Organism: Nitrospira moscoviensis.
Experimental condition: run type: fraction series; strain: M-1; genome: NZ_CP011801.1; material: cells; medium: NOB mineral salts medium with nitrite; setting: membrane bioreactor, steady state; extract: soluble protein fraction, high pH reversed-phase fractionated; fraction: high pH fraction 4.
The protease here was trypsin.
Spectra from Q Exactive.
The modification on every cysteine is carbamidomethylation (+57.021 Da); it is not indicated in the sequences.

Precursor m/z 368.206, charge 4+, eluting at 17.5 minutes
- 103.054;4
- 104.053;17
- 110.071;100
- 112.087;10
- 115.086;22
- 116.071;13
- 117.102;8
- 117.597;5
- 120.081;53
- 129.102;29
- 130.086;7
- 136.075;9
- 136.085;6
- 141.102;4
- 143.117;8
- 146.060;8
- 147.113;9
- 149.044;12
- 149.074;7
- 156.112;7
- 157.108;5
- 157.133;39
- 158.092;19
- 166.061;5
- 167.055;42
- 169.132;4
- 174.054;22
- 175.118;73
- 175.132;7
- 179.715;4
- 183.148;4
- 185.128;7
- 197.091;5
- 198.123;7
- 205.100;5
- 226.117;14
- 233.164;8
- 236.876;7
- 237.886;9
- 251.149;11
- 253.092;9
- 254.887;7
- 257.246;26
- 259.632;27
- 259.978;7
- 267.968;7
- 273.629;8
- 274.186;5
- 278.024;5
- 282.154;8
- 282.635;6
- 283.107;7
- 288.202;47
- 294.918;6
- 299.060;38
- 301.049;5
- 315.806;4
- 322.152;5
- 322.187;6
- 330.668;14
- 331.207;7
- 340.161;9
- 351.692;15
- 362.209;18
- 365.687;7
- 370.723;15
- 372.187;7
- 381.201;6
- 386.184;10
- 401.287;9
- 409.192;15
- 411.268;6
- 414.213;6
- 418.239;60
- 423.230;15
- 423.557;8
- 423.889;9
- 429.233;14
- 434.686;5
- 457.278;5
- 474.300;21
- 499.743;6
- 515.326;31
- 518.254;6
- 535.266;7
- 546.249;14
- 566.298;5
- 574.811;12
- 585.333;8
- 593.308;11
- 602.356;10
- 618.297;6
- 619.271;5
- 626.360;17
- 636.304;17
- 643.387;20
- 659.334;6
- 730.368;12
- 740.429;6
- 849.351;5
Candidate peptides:
1) ALHDRHPQNIIR (0.99)
PTMs: none; Chemical formula: C63H104N24O17; Monoisotopic mass: 1468.8011 Da; Share of listed intensity explained: 40%; Bonds covered: 9 of 11; Taxon: Nitrospira moscoviensis
Assigned peaks:
ion	m/z
y1	175.118
y2	288.202
y3	401.287
y4	515.326
y5	643.387
y6	740.429
y6++	370.723
y9++	574.811
y10+++	429.233
b2	185.128
b3	322.187
b5	593.308
b6	730.368
b6++	365.687
b7++	414.213
b9++	535.266
y1-H2O	157.108
y1-NH3	158.092
y5-NH3	626.360
y6-NH3++	362.209
y9-NH3++	566.298
a2	157.133
int PQN	340.161
int HDR	409.192
int HDRH	546.249
imm. H	110.071
imm. R-NH3	112.087